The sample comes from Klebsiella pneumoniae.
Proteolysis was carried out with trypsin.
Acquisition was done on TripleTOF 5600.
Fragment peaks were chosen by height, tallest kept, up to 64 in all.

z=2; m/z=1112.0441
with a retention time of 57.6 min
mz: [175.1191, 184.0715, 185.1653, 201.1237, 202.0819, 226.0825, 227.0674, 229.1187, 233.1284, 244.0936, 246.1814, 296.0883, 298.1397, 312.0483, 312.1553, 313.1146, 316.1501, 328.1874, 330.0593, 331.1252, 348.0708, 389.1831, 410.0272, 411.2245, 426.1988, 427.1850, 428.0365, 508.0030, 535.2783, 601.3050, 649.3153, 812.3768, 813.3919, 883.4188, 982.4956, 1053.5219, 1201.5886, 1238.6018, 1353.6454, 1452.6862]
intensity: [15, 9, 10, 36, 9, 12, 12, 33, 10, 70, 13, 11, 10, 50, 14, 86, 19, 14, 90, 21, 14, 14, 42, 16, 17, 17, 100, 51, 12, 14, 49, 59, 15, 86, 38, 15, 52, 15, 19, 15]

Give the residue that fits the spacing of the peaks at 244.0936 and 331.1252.
Between the peaks lies a gap of 87.0316, matching serine (S), for which the residue mass is 87.0320.

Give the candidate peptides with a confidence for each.
DQSIDLVVDANAVAYNSSDVK, probability 99%

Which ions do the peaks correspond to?
246.1814 is y2; 535.2783 is y5; 649.3153 is y6; 812.3768 is y7; 883.4188 is y8; 982.4956 is y9; 1053.5219 is y10; 1238.6018 is y12; 1353.6454 is y13; 1452.6862 is y14; 244.0936 is b2; 331.1252 is b3; 226.0825 is b2-H2O; 227.0674 is b2-NH3; 313.1146 is b3-H2O; 426.1988 is b4-H2O; 427.1850 is b4-NH3; 184.0715 is int NS-H2O; 201.1237 is int SI; 202.0819 is int NS; 229.1187 is int ID; 298.1397 is int SID-H2O; 316.1501 is int SID; 328.1874 is int DLV

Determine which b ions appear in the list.
b2 and b3.

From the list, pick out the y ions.
y2, y5, y6, y7, y8, y9, y10, y12, y13 and y14.

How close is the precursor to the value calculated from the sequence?
The calculated m/z is 1112.0424, so the error is +1.5 ppm.

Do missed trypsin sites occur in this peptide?
No site was missed.